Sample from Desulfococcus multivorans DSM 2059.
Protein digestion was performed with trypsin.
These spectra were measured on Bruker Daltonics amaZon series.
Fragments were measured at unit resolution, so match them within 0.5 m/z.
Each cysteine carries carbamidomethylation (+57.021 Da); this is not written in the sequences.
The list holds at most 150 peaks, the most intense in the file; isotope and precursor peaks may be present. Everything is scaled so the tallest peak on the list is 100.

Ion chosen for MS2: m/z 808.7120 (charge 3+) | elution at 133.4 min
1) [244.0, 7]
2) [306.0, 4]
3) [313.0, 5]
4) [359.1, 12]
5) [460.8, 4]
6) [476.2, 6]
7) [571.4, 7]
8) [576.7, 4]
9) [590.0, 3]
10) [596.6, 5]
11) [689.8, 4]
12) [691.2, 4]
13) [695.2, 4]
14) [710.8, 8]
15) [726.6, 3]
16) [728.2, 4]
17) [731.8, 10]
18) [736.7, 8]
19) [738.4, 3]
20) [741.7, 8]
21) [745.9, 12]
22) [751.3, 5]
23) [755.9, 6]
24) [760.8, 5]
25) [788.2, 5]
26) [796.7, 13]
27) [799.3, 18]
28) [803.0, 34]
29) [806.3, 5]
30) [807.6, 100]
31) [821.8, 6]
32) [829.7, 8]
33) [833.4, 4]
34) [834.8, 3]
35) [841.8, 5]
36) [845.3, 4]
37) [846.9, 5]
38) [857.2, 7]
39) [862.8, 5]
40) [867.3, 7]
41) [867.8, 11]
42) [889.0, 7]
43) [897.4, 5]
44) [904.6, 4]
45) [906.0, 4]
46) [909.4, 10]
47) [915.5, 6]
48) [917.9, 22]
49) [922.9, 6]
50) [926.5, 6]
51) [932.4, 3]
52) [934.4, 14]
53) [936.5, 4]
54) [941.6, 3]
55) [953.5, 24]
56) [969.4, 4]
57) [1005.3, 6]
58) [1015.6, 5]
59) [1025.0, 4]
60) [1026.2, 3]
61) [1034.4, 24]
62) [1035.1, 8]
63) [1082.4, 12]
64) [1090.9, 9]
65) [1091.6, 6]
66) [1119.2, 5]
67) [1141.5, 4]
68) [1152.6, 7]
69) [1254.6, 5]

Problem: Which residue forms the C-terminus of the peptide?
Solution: K, that is, lysine.

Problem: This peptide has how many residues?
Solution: 22 residues.

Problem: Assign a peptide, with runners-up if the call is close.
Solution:
  EGGIPGYDKIELFAQDTACDPK: 99%

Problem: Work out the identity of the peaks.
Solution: y3 = 359.1, y5 = 590.0, y6 = 691.2, y7 = 806.3, y8 = 934.4, y9 = 1005.3, y10 = 1152.6, y10^2+ = 576.7, y18^2+ = 1034.4, b13^2+ = 710.8, b14^2+ = 745.9, b16^2+ = 867.8, b17^2+ = 917.9, b18^2+ = 953.5, y7-H2O = 788.2, b11-H2O^2+ = 571.4, b12-H2O = 1254.6, b17-NH3^2+ or b17-H2O^2+ = 909.4, y19^2+ or b20^2+ = 1090.9, prec-H2O^3+ = 803.0

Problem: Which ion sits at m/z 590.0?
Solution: The annotation at m/z 590.0 is y5, which stands for the last 5 residues (ACDPK), charge 1+.

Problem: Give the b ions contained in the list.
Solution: b13, b14, b16, b17 and b18.

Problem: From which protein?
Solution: Extracellular ligand-binding receptor (dsmv_1752, S7TZ59), residues 61 to 82.